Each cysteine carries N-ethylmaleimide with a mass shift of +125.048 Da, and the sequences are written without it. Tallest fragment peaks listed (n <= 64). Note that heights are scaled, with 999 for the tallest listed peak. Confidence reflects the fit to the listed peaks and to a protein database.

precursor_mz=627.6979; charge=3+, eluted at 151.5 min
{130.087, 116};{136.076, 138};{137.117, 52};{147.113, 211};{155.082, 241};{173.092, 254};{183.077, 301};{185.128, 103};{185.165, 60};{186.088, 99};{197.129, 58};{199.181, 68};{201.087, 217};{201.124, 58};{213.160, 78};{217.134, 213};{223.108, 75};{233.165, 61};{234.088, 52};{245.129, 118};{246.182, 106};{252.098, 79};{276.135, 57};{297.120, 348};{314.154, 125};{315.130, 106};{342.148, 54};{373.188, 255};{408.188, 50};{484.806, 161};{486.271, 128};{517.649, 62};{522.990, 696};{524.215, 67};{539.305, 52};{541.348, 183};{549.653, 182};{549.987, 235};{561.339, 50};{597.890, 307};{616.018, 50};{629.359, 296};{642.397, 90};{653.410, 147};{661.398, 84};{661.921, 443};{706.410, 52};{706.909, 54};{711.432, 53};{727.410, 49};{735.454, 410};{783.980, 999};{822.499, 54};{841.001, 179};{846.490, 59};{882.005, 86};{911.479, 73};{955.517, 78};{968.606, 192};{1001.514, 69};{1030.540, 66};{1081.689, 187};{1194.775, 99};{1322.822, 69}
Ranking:
- EANPFQILGLRPWLVK - very strong, 99%
Calculated mass: 1880.0672 Da
Intensity explained: 70%
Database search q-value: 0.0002
Protein match: Probable ATP-dependent RNA helicase Dbp45A (Dbp45A, Q07886)
Location: 5-20
Organism: Drosophila melanogaster
Precursor neutral mass: 1880.072 Da
Order not shown by the fragments: E1-A2, G9-R11, P12-L14
Peak assignments:
147.113,y1
246.182,y2
642.397,y5
968.606,y8
484.806,y8++
1081.689,y9
541.348,y9++
1194.775,y10
597.890,y10++
1322.822,y11
661.921,y11++
735.454,y12++
783.980,y13++
522.990,y13+++
841.001,y14++
201.087,b2
315.130,b3
130.087,y1-NH3
653.410,y11-NH3++
183.077,b2-H2O
297.120,b3-H2O
173.092,a2
185.165,LV-CO internal
186.088,AN internal
213.160,LV internal
217.134,PF-CO internal
245.129,PF internal
276.135,FQ internal
373.188,PFQ internal
486.271,PFQI internal

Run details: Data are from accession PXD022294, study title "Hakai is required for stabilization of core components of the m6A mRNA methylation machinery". The sample was prepared from Drosophila melanogaster. Recorded for this sample: strain: S2R+; material: cells; silac mix: Hakai knockdown (heavy) vs lacZ control knockdown (light), forward. Enzymatic digestion was performed using trypsin. Acquisition details: instrument Q Exactive Plus, fragmentation HCD.